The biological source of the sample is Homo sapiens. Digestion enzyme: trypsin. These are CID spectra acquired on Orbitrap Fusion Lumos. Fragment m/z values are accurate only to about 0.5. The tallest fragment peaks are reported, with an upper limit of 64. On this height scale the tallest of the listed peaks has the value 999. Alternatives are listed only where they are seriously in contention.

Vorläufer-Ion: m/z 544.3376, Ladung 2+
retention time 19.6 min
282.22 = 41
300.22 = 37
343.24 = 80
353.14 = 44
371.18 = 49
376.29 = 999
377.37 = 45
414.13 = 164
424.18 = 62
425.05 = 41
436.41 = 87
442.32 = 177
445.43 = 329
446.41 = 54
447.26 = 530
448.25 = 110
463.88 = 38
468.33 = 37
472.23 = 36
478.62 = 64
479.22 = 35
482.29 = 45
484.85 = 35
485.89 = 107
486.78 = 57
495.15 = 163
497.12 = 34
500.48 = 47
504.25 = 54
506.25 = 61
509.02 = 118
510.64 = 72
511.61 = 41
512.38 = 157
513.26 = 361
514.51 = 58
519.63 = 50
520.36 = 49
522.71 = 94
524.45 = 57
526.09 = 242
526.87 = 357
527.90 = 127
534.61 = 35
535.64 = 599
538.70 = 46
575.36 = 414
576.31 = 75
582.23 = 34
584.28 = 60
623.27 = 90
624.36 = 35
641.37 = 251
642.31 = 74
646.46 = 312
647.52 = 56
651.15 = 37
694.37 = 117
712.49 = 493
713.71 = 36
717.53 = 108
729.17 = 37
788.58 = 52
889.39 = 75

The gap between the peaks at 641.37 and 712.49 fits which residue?
gap=71.12; residue=alanine (A); residue mass=71.04

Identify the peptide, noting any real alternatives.
1) VVTAAAQAK[+229.1629] (almost certain)

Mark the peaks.
b3-H2O (282.22) | b3 (300.22) | a4 (343.24) | b4-H2O (353.14) | b4 (371.18) | y1 (376.29) | y1 13C (377.37) | b5-H2O (424.18) | y7-H2O 2+ (436.41) | b5 (442.32) | y7 2+ (445.43) | y2 (447.26) | y2 13C (448.25) | y8-H2O 2+ (485.89) | b6 (513.26) | precursor-H2O 2+ (535.64) | y3 (575.36) | y3 13C (576.31) | b7-H2O (623.27) | b7 (641.37) | b7 13C (642.31) | y4 (646.46) | y4 13C (647.52) | b8-H2O (694.37) | b8 (712.49) | y5 (717.53) | y6 (788.58)

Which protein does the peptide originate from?
Treacle protein (TCOF1, Q13428), residues 812 to 820.

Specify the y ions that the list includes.
y1, y2, y3, y4, y5, y6 and y7.